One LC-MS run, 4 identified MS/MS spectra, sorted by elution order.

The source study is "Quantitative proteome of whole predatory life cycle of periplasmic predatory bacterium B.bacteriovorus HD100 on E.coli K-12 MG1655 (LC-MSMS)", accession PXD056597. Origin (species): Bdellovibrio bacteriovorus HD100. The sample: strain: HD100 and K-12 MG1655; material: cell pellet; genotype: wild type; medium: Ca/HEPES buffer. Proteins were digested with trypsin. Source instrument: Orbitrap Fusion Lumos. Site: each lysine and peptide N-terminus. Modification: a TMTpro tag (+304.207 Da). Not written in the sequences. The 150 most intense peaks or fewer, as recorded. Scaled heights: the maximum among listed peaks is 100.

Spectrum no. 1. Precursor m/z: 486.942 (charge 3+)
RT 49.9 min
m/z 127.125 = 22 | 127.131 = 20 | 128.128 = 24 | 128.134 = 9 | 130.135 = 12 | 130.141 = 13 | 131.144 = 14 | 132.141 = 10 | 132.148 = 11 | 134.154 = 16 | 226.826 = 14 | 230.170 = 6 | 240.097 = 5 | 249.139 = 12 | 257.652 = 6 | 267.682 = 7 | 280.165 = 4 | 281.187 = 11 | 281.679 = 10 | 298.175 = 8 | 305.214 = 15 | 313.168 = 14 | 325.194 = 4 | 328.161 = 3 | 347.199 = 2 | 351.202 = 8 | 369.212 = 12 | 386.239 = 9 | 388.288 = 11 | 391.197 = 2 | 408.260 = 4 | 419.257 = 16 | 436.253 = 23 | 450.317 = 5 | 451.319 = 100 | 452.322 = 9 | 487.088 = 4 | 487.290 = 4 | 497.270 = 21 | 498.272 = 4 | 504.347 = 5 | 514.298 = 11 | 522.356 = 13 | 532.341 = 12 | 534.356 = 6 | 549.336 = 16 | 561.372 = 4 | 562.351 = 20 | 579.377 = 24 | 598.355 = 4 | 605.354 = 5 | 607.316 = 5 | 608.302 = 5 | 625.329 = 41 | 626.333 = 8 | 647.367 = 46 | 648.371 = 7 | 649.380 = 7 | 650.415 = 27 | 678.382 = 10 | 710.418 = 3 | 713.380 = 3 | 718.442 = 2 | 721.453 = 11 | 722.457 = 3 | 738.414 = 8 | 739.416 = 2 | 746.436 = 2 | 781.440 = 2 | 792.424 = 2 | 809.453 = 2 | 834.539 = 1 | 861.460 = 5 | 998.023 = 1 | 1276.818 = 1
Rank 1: GGIDVDM[Oxidation]K (very strong)
Peak identities: y1 at 451.319; y2 at 598.355; y3 at 713.380; b2 at 419.257; b3 at 532.341; b4 at 647.367; b5 at 746.436; b6 at 861.460; y2-CH4SO at 534.356; y3-CH4SO at 649.380; a3 at 504.347; a5 at 718.442; intact tag at 305.214; tag reporter at 127.125; tag reporter at 127.131; tag reporter at 128.128; tag reporter at 128.134; tag reporter at 130.135; tag reporter at 130.141; tag reporter at 131.144; tag reporter at 132.141; tag reporter at 132.148; tag reporter at 134.154; y1 isotope at 452.322; b4 isotope at 648.371

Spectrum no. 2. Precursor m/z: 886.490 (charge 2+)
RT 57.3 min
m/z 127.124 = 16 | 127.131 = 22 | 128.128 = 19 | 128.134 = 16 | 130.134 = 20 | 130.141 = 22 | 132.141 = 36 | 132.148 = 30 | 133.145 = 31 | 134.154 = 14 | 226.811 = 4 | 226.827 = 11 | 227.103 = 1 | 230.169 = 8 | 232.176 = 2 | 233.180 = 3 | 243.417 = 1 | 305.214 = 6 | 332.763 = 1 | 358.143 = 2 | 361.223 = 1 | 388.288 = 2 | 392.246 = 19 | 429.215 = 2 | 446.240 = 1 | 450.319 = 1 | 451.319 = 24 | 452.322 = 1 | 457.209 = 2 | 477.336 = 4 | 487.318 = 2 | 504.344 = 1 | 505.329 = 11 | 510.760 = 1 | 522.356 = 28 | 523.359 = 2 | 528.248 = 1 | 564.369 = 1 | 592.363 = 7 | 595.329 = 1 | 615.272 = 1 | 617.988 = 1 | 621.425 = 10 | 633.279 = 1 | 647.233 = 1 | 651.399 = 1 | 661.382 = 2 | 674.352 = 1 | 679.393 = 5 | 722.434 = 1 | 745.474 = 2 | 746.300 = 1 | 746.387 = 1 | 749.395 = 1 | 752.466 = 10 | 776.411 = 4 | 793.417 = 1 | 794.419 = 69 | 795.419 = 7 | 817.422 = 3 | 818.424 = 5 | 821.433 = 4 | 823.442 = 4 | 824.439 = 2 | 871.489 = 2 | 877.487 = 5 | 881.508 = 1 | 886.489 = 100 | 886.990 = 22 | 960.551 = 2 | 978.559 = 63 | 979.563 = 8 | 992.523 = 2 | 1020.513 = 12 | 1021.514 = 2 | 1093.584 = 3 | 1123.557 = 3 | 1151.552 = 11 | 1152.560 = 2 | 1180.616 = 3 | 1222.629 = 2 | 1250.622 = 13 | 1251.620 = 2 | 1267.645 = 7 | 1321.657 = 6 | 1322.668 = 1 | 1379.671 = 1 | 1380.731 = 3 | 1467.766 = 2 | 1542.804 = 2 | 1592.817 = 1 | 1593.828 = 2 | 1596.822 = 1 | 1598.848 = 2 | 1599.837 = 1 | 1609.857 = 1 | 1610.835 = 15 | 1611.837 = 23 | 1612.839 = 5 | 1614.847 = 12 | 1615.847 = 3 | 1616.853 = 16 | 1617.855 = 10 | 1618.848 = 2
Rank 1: SISSDPEMVAK (very strong)
Peak identities: y1 at 451.319; y2 at 522.356; y3 at 621.425; y4 at 752.466; y5 at 881.508; y6 at 978.559; y7 at 1093.584; y8 at 1180.616; y9 at 1267.645; y10 at 1380.731; b1 at 392.246; b2 at 505.329; b3 at 592.363; b4 at 679.393; b5 at 794.419; b7 at 1020.513; b8 at 1151.552; b9 at 1250.622; b10 at 1321.657; y2-H2O at 504.344; y6-H2O at 960.551; b2-H2O at 487.318; b4-H2O at 661.382; b5-H2O at 776.411; a2 at 477.336; a3 at 564.369; a4 at 651.399; a7 at 992.523; a8 at 1123.557; a9 at 1222.629; precursor-H2O++ at 877.487; precursor++ at 886.489; internal PE at 227.103; internal PEM at 358.143; internal PEMV at 457.209; internal PEMVA at 528.248; intact tag at 305.214; tag reporter at 127.124; tag reporter at 127.131; tag reporter at 128.128; tag reporter at 128.134; tag reporter at 130.134; tag reporter at 130.141; tag reporter at 132.141; tag reporter at 132.148; tag reporter at 133.145; tag reporter at 134.154; y1 isotope at 452.322; y2 isotope at 523.359; b5 isotope at 795.419; precursor++ isotope at 886.990; y6 isotope at 979.563; b7 isotope at 1021.514; b8 isotope at 1152.560; b9 isotope at 1251.620; b10 isotope at 1322.668

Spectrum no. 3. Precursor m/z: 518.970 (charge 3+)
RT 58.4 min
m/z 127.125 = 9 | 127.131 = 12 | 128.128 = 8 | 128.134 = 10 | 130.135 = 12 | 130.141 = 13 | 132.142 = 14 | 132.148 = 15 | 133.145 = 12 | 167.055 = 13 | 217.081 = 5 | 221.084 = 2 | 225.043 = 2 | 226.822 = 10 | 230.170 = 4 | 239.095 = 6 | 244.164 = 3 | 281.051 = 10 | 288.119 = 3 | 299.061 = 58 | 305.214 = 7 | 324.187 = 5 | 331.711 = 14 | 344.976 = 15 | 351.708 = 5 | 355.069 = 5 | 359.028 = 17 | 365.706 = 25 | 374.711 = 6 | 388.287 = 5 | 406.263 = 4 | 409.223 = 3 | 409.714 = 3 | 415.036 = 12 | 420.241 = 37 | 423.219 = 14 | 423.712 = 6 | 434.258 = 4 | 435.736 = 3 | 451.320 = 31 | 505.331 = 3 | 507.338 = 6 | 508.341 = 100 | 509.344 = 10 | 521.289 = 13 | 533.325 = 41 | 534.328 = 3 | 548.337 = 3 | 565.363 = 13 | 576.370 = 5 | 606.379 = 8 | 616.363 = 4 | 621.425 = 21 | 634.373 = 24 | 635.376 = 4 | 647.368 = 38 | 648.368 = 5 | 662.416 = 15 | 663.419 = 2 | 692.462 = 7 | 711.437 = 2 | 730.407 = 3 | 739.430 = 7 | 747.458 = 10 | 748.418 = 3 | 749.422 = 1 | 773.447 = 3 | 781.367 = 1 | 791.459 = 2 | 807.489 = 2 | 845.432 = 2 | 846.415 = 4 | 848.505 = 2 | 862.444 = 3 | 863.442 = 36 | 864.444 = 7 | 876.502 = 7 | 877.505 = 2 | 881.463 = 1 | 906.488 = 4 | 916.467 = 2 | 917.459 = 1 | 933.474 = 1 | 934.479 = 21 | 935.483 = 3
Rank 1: DLNTDALGK (very strong)
Peak identities: y1 at 451.320; y2 at 508.341; y3 at 621.425; y4 at 692.462; y5 at 807.489; b1 at 420.241; b2 at 533.325; b3 at 647.368; b4 at 748.418; b5 at 863.442; b6 at 934.479; b4-H2O at 730.407; b5-H2O at 845.432; b5-NH3 at 846.415; b6-H2O at 916.467; a2 at 505.331; a6 at 906.488; internal TD at 217.081; internal TDA at 288.119; intact tag at 305.214; tag reporter at 127.125; tag reporter at 127.131; tag reporter at 128.128; tag reporter at 128.134; tag reporter at 130.135; tag reporter at 130.141; tag reporter at 132.142; tag reporter at 132.148; tag reporter at 133.145; y2 isotope at 509.344; b2 isotope at 534.328; b3 isotope at 648.368; b4 isotope at 749.422; b5 isotope at 864.444; b6 isotope at 935.483

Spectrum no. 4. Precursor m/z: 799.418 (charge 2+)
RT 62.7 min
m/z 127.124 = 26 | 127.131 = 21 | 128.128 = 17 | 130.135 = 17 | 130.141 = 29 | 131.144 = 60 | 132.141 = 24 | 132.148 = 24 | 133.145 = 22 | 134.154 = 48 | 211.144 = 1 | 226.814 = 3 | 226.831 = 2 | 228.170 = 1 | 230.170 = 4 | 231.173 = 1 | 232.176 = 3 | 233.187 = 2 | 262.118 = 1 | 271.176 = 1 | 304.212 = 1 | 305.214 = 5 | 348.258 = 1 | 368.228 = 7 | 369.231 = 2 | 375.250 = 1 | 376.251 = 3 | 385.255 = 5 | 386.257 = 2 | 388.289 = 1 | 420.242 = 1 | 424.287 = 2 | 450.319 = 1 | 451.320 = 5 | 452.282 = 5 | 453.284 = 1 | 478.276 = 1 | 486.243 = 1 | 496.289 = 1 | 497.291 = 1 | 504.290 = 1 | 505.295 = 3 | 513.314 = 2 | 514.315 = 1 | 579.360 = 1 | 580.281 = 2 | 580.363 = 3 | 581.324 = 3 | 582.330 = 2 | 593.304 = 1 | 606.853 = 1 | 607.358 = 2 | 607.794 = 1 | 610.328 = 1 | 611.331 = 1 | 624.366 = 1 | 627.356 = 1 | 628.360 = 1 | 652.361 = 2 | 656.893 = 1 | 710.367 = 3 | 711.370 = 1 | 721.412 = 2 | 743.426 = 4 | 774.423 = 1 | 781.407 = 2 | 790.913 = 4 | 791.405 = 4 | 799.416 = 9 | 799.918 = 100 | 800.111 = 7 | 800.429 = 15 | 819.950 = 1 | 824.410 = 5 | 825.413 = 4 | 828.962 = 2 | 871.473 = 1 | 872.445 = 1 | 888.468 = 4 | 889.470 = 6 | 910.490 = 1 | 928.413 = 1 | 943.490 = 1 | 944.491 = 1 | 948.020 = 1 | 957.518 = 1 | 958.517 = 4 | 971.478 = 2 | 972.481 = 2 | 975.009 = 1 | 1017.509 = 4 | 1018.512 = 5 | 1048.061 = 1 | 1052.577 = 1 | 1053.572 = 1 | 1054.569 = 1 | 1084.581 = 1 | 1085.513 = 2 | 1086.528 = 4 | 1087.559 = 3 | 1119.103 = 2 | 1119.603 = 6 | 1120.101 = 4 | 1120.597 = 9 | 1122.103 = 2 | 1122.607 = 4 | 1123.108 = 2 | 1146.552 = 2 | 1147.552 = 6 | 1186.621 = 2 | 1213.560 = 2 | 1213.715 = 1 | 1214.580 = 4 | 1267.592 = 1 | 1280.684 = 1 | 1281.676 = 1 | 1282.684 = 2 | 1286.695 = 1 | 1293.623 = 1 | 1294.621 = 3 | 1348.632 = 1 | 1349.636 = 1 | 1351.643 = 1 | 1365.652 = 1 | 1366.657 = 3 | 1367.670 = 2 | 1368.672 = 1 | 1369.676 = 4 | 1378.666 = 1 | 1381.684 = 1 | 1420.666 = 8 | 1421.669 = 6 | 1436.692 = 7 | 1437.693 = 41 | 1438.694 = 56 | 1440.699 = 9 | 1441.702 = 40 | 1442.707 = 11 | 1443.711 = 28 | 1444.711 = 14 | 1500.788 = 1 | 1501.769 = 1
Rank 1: FEENFNQPIR (strong)
Peak identities: y3 at 385.255; y4 at 513.314; y5 at 627.356; y6 at 774.423; y7 at 888.468; y8 at 1017.509; y9 at 1146.552; b1 at 452.282; b2 at 581.324; b3 at 710.367; b4 at 824.410; b5 at 971.478; b6 at 1085.513; y2-NH3 at 271.176; y3-NH3 at 368.228; y4-NH3 at 496.289; y5-NH3 at 610.328; a1 at 424.287; precursor++ at 799.416; intact tag at 305.214; tag reporter at 127.124; tag reporter at 127.131; tag reporter at 128.128; tag reporter at 130.135; tag reporter at 130.141; tag reporter at 131.144; tag reporter at 132.141; tag reporter at 132.148; tag reporter at 133.145; tag reporter at 134.154; y3-NH3 isotope at 369.231; y3 isotope at 386.257; b1 isotope at 453.284; y4 isotope at 514.315; b2 isotope at 582.330; y5 isotope at 628.360; b3 isotope at 711.370; b4 isotope at 825.413; b5 isotope at 972.481; y8 isotope at 1018.512